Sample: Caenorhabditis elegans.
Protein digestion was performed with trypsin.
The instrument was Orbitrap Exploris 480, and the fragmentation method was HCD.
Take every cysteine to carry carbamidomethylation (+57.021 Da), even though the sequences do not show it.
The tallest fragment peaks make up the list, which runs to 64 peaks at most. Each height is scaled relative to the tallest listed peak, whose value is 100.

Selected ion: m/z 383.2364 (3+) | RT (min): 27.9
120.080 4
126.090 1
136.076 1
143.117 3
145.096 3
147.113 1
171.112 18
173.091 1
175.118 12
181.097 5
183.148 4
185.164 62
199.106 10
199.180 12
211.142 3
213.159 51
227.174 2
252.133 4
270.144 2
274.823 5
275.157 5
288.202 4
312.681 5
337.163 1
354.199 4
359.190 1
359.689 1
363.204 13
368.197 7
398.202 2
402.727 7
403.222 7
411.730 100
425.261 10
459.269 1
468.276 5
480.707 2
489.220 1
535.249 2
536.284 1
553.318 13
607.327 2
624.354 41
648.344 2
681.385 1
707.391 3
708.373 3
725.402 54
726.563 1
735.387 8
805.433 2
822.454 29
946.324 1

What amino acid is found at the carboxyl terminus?
Residue: arginine (R).

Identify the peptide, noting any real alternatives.
VLIPTAQHIR [0.99]

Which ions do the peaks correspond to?
411.73 = y7++ | 185.16 = a2 | 725.40 = y6 | 213.16 = b2 | 624.35 = y5 | 822.45 = y7 | 171.11 = internal PT-CO | 363.20 = y6++ | 553.32 = y4 | 199.18 = internal LI-CO | 175.12 = y1 | 199.11 = internal PT | 425.26 = y3 | 402.73 = y7-H2O++ | 403.22 = y7-NH3++ | 468.28 = y8++ | 275.16 = y7+++ iso1 | 181.10 = internal PT-H2O | 312.68 = y5++ | 274.82 = y7+++ | 288.20 = y2 | 354.20 = y6-H2O++ | 252.13 = internal PTA-H2O | 183.15 = internal IP-CO | 707.39 = y6-H2O | 708.37 = y6-NH3 | 145.10 = internal TA-CO | 211.14 = internal IP | 648.34 = internal PTAQHI | 398.20 = internal PTAQ | 607.33 = y5-NH3 | 270.14 = internal PTA | 805.43 = y7-NH3 | 227.17 = internal LI | 173.09 = internal TA | 459.27 = y8-H2O++ | 337.16 = internal AQH